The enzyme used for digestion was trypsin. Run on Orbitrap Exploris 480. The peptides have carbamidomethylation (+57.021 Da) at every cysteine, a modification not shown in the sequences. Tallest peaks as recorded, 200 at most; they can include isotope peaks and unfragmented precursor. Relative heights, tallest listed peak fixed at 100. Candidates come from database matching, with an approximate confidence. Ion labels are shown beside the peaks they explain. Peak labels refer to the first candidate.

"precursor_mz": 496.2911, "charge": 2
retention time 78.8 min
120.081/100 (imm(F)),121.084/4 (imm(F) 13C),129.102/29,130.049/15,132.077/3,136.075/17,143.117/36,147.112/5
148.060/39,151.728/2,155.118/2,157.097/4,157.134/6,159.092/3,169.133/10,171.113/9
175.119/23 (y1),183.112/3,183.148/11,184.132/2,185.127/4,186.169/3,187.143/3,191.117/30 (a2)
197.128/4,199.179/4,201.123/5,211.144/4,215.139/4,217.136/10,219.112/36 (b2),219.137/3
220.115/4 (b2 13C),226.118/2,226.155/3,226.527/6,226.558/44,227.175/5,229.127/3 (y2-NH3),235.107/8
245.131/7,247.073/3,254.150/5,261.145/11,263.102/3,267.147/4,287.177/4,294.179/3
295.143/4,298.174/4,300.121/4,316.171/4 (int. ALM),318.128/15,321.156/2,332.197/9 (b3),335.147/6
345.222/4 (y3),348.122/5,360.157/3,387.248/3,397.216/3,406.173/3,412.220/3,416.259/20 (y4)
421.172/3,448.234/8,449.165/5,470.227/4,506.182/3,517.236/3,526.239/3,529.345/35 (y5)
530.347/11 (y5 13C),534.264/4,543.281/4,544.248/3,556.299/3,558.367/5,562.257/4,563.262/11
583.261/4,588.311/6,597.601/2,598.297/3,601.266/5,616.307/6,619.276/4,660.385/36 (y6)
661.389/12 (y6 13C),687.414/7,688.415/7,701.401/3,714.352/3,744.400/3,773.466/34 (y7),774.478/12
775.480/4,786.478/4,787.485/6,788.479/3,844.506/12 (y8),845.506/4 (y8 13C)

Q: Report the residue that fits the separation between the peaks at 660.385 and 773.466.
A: A gap of 113.081 fits leucine or isoleucine (L/I), residue mass 113.084.

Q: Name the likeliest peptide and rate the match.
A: {"FALMLAVAR": 0.99}

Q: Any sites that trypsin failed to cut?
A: No missed sites.

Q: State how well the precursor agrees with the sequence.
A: m/z calculated: 496.2915. Resulting error: -0.8 ppm.

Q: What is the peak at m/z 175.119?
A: The identity of the m/z 175.119 peak is y1: the last residue (R), charge 1+.